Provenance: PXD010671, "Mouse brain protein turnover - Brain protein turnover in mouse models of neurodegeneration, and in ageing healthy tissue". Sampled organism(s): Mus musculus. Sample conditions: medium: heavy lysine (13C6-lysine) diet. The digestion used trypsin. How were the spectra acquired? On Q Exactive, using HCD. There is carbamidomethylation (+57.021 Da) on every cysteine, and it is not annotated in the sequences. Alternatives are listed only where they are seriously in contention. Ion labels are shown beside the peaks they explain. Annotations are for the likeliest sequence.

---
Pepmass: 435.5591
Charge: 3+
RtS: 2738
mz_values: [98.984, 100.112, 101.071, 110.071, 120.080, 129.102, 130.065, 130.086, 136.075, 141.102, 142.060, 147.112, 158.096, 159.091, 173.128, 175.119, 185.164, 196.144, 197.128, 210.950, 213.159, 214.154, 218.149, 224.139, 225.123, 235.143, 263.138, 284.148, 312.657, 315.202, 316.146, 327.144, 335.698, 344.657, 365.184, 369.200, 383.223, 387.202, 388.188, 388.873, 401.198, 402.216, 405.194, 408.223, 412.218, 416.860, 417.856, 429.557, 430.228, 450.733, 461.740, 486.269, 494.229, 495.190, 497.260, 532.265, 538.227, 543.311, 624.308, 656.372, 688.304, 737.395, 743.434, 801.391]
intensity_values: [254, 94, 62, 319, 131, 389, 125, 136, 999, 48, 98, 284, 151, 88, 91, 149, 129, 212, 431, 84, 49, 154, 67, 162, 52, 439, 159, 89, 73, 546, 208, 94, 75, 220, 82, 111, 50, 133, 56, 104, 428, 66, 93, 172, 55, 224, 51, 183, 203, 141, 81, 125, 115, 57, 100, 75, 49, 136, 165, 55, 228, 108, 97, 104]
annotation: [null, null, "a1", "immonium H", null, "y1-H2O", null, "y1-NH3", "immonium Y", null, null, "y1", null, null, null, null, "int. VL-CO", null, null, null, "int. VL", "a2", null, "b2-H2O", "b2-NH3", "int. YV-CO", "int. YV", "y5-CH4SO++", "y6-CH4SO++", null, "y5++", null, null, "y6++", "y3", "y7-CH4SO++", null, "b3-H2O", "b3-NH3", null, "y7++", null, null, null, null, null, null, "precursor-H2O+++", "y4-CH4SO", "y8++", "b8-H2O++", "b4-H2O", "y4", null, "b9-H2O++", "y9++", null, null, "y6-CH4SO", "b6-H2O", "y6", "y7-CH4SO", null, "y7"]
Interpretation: QLYVLGHEAM[Oxidation]K
Assignment confidence: confident
PTMs: oxidation on M10; Chemical formula: C58H93N15O17S; Precursor error: -3.1 ppm; Backbone bonds with an ion: 8 of 10; Order not fixed by the main ion series: Q1-L2, A9-M10